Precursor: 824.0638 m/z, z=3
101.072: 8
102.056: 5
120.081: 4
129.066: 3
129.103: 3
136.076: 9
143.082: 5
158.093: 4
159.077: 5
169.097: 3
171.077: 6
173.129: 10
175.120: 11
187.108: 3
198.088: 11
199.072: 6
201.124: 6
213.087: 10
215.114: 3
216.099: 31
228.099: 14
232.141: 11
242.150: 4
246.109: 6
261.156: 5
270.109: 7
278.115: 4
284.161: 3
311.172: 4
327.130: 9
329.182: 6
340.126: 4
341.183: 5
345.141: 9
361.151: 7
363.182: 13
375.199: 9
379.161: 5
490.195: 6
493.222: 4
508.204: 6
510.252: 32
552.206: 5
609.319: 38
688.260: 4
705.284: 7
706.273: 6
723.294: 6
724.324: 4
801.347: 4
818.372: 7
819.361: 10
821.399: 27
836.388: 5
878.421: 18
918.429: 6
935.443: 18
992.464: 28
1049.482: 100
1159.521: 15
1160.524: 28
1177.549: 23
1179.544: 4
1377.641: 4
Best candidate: NTEYNTIVSASLQGGGGPDVFMGR, high, 99%
Modified residues: none; Elemental formula: C105H164N30O37S; Matched intensity: 87%; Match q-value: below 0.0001; Protein: Uncharacterized protein (HMPREF9195_01512, A0AA87NTU1)
Assignments:
ion	m/z
y11	1049.482
y5	609.319
y4	510.252
b2	216.099
y10	992.464
y12-NH3	1160.524
y7	821.399
y12	1177.549
y8	878.421
b8	935.443
internal SAS-H2O	228.099
y3	363.182
b2-H2O	198.088
y2	232.141
y1	175.120
internal PD	213.087
internal SL-CO	173.129
b7-NH3	819.361
b3-H2O	327.130
b3	345.141
Y immonium	136.076
Q immonium	101.072
b6-H2O	705.284
internal YNT-H2O	361.151
internal GPD	270.109
b4	508.204
b6-NH3	706.273
internal NTI	329.182
internal SL	201.124
b2-NH3	199.072
internal SAS	246.109
b4-H2O	490.195
b8-NH3	918.429
b6	723.294
b7	836.388
E immonium	102.056
internal YNT	379.161
internal SA	159.077
internal LQ	242.150
internal NTI-H2O	311.172
internal YN	278.115
F immonium	120.081
y1-NH3	158.093
y4-NH3	493.222
internal VS-H2O	169.097
internal VS	187.108
y2-NH3	215.114

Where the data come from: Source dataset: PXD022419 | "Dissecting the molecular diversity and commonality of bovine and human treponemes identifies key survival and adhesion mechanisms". The sample: material: cell pellet. Cleaved with trypsin. Instrument: Q Exactive.